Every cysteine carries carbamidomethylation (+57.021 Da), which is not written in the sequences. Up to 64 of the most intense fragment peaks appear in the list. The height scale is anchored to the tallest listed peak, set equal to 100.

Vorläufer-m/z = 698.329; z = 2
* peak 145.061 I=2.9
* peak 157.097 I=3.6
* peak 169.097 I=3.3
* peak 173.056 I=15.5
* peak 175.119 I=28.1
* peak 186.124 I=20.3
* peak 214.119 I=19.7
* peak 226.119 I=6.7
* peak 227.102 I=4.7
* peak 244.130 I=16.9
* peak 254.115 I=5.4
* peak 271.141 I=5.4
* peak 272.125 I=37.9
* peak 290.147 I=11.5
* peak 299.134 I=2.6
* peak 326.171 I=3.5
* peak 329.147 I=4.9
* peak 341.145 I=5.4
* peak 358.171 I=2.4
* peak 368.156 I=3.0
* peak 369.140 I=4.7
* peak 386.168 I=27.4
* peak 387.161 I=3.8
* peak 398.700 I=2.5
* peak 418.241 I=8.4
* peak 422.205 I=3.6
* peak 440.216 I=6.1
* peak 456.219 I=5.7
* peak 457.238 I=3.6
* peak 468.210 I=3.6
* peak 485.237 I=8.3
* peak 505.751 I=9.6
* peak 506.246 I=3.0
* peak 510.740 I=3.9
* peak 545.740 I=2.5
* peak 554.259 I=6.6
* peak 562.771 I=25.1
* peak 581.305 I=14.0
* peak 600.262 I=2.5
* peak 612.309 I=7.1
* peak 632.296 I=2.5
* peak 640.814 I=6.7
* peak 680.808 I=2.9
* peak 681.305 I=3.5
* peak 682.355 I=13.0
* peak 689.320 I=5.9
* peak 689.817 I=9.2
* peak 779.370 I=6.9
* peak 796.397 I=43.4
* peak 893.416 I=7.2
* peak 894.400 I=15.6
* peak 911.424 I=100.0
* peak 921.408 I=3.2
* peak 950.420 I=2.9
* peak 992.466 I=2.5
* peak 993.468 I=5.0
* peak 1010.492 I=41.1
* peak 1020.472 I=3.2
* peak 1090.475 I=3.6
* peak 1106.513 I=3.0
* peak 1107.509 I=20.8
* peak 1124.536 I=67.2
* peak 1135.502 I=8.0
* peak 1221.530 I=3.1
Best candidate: DGVNVDNTYKDR, near certain
PTMs: none
Chemical formula: C57H90N18O23
Calculated mass: 1394.6426 Da
Cleavages seen: 11 of 11
Residues whose order the peaks leave open: none
Fragment ions: a2 at 145.061, internal GV at 157.097, b2 at 173.056, y1 at 175.119, internal VN-CO at 186.124, internal VN at 214.119, a3 at 244.130, b3-H2O at 254.115, internal GVN at 271.141, b3 at 272.125, y2 at 290.147, internal NVD at 329.147, a4 at 358.171, b4-H2O at 368.156, b4-NH3 at 369.140, b4 at 386.168, y6++ at 398.700, y3 at 418.241, y7++ at 456.219, a5 at 457.238, b5-NH3 at 468.210, b5 at 485.237, y8++ at 505.751, y9-NH3++ at 554.259, y9++ at 562.771, y4 at 581.305, b6 at 600.262, y10++ at 612.309, y11++ at 640.814, y5 at 682.355, precursor-H2O++ at 689.320, precursor-NH3++ at 689.817, y6-NH3 at 779.370, y6 at 796.397, y7-H2O at 893.416, y7-NH3 at 894.400, y7 at 911.424, y8-NH3 at 993.468, y8 at 1010.492, b10 at 1106.513, y9-NH3 at 1107.509, y9 at 1124.536

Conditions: The sample was sourced from Bombyx mori. The sample: material: whole animal; time: pupa, day 3 post-pupation; stage: pupa. Proteolysis was carried out with trypsin. Setup: Orbitrap Exploris 480, HCD.